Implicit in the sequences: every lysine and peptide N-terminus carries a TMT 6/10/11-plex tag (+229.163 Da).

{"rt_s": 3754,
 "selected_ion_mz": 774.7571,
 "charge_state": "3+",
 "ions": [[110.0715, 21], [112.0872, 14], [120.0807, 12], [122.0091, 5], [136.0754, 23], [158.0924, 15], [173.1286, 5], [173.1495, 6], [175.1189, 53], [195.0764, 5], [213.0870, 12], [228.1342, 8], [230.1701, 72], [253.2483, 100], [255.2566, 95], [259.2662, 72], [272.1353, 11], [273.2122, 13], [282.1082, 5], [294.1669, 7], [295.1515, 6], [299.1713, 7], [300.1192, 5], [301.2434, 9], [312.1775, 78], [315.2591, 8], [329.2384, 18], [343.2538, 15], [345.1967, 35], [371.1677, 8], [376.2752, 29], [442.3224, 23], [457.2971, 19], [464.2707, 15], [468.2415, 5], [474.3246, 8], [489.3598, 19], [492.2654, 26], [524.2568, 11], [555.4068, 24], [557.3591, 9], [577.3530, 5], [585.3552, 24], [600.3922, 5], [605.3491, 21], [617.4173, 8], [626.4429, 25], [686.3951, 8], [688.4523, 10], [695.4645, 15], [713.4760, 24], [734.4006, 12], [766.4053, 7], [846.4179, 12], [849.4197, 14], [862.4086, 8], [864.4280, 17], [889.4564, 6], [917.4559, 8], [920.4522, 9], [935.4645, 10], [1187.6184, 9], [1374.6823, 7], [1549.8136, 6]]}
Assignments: 376.2752 y_1 +K, 489.3598 y_2 +L, 617.4173 y_3 +Q, 688.4523 y_4 +A, 329.2384 b_1 +V, 442.3224 b_2 +L, 555.4068 b_3 +L, 626.4429 b_4 +A, 713.4760 b_5 +S, 600.3922 y_3-NH3, 695.4645 b_5-H2O, 301.2434 a_1, 136.0754 Imm-Y, 230.1701 tag ion
Sequences that fit:
#1 VLLASYESNPDSEAQLK (secure, 99%)
Chemical formula: C97[13C]8H170N22[15N]2O34; Mass error: -1.1 ppm; Matched intensity: 25%; Bonds covered: 9 of 16; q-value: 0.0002; Protein's organism: Pisum sativum; Order not fixed by the main ion series: Y6-E13

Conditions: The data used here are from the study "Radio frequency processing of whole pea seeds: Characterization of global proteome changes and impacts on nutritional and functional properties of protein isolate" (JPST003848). organism=Lathyrus oleraceus subsp. oleraceus. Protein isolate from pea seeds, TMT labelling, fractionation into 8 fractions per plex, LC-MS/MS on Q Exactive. Recorded for this sample: material: seed protein isolate. The sample was digested using trypsin. The mass spectrometer was Q Exactive.